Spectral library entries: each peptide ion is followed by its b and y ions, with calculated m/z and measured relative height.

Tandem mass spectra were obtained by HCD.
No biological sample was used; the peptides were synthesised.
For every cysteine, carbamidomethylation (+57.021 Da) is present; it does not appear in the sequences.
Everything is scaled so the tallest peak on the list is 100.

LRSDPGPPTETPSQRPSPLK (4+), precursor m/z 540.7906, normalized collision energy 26
147.113	2	y1
285.156	2	b5^2+
313.666	8	b6^2+
362.193	12	b7^2+
410.719	2	b8^2+
472.251	11	b4
479.928	3	y13^3+
505.293	3	y9^2+
512.279	42	y14^3+
555.817	5	y10^2+
563.637	3	y16^3+
620.338	5	y11^2+
626.326	93	b6
670.862	10	y12^2+
719.388	100	y13^2+
767.915	6	y14^2+
1009.579	4	y9

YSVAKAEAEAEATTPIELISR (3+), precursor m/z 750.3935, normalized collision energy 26
175.119	2	y1
251.103	6	b2
262.151	5	y2
350.171	1	b3
375.235	2	y3
414.253	29	y7^2+
421.208	4	b4
464.777	7	y8^2+
475.235	5	b9^2+
488.319	5	y4
510.753	9	b10^2+
549.303	1	b5
575.275	19	b11^2+
610.793	8	b12^2+
617.362	9	y5
620.340	5	b6
661.317	6	b13^2+
730.446	2	y6
749.383	4	b7
750.899	21	y14^2+
820.420	6	b8
827.499	100	y7
928.546	19	y8
949.463	10	b9
1020.500	12	b10
1029.594	20	y9
1100.631	10	y10
1149.542	9	b11
1220.579	6	b12
1422.675	2	b14

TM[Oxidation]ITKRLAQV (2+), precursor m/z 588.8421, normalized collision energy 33
118.086	6	y1
246.145	12	y2
249.090	52	b2
362.174	9	b3
408.259	6	y7^2+
464.801	19	y8^2+
530.303	12	b9^2+
538.318	8	y9^2+
586.367	14	y5
714.462	33	y6
815.510	98	y7
928.594	100	y8
931.539	11	b8

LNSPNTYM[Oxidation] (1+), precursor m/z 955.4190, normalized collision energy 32
166.053	32	y1
228.134	15	b2
315.166	13	b3
329.117	38	y2
430.164	15	y3
544.207	7	y4
627.310	5	b6
641.260	100	y5
728.292	30	y6
790.373	8	b7

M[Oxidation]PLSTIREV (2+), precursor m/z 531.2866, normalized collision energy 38
118.086	2	y1
245.095	11	b2
358.180	10	b3
403.230	10	y3
408.226	1	b7^2+
457.769	4	y8^2+
472.747	2	b8^2+
516.314	16	y4
617.362	24	y5
704.394	100	y6
817.478	44	y7
914.531	29	y8

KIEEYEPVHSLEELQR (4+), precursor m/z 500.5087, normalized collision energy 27
175.119	8	y1
208.634	1	y3^2+
242.186	2	b2
303.178	14	y2
371.229	3	b3
396.692	2	b6^2+
403.219	11	y10^3+
416.262	11	y3
500.271	100	b4
506.265	19	y8^2+
545.304	9	y4
555.799	2	y9^2+
563.282	1	b9^2+
604.325	68	y10^2+
606.798	2	b10^2+
663.335	33	b5
668.846	2	y11^2+
674.347	5	y5
727.862	6	b12^2+
787.431	2	y6
792.377	13	b6
874.463	6	y7
1011.522	2	y8

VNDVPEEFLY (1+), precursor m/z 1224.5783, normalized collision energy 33
214.119	10	b2
295.165	10	y2
329.146	100	b3
428.214	12	b4
442.234	6	y3
525.267	2	b5
571.276	4	y4
783.352	3	b7
797.372	57	y6
930.420	5	b8

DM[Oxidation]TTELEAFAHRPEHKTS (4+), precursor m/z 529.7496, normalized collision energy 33
106.050	43	y1
207.098	21	y2
263.070	51	b2
331.174	4	y8^3+
335.193	20	y3
354.853	8	y9^3+
364.117	12	b3
403.876	20	y10^3+
427.555	21	y11^3+
427.728	9	y7^2+
465.165	5	b4
470.569	10	y12^3+
472.251	11	y4
496.257	55	y8^2+
508.264	11	y13^3+
531.776	84	y9^2+
551.278	5	y14^3+
584.960	10	y15^3+
594.208	20	b5
605.310	76	y10^2+
618.643	7	y16^3+
640.828	100	y11^2+
698.347	17	y6
705.350	69	y12^2+
707.292	7	b6
761.892	48	y13^2+
826.413	33	y14^2+
876.937	7	y15^2+
991.507	7	y8